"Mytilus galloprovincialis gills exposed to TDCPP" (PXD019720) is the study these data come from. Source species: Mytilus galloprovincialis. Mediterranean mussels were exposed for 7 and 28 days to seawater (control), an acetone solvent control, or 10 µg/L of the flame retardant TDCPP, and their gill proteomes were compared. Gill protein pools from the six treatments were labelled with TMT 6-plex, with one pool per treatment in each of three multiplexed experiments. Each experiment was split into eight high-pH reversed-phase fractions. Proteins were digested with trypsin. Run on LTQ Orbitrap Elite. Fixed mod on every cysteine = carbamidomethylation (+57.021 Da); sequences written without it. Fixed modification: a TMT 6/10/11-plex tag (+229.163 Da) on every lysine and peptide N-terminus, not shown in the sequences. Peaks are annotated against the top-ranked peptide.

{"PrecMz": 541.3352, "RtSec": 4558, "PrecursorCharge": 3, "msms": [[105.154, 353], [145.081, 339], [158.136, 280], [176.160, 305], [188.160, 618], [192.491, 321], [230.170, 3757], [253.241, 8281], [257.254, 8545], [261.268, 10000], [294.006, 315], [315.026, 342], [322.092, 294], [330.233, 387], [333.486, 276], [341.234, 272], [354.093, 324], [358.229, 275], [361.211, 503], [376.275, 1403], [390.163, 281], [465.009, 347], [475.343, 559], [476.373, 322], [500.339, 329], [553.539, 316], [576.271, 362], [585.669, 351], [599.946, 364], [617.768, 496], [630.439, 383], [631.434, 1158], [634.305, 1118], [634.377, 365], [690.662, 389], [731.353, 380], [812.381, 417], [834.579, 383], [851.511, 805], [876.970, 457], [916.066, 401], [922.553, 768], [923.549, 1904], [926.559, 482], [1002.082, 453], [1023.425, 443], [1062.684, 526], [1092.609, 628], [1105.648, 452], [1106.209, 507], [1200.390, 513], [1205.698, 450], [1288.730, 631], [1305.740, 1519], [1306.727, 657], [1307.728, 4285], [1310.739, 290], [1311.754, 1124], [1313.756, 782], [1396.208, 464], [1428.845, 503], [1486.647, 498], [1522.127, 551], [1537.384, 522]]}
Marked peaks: 230.170 cleaved tag, 361.211 b1, 376.275 y1, 475.343 y2, 631.434 y4, 634.305 b4
Interpretation: MSADKGVVK (90%)
Calculated monoisotopic mass: 1620.9841 Da | Precursor error: -0.2 ppm | Explained intensity: 13% | Cleavages seen: 5 of 8 | Source protein: ADF-H domain-containing protein (MGAL_10B004338, A0A8B6CBH0) | Protein's organism: Mytilus galloprovincialis